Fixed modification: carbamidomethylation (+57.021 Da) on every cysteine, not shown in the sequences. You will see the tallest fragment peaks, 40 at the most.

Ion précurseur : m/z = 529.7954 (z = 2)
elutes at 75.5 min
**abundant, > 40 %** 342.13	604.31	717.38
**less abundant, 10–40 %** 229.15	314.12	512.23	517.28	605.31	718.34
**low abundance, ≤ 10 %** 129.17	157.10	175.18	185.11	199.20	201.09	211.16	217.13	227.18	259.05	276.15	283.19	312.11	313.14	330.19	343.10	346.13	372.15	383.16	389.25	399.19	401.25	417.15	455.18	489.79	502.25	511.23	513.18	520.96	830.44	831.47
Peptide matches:
1. NNLLNTKLE	medium, 80%
2. DLLNTGGIQK	very low, 15%
More than one peptide fits the precursor and some of the fragments.
Neutral mass: 1057.576 Da
Identified fragments, assuming the first: y5 604.31; y6 717.38; b3 342.13; y5 isotope 605.31; y6 isotope 718.34; a3 314.12; b2 229.15; y7 830.44; y3 389.25; a2 201.09; b4 455.18; p-18^2 520.96; b2-18 211.16; y3-17 372.15; y7 isotope 831.47

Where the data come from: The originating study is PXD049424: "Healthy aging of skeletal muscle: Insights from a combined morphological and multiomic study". In terms of species, the sample is from Homo sapiens. Sample details: material: skeletal muscle biopsy; clinical group: healthy (no neuromuscular disorder); extract: whole tissue protein lysate, tryptic digest. Protease used: trypsin. Instrument: Orbitrap Fusion Lumos, HCD. Fragment masses are of low resolution, good to about 0.5 m/z.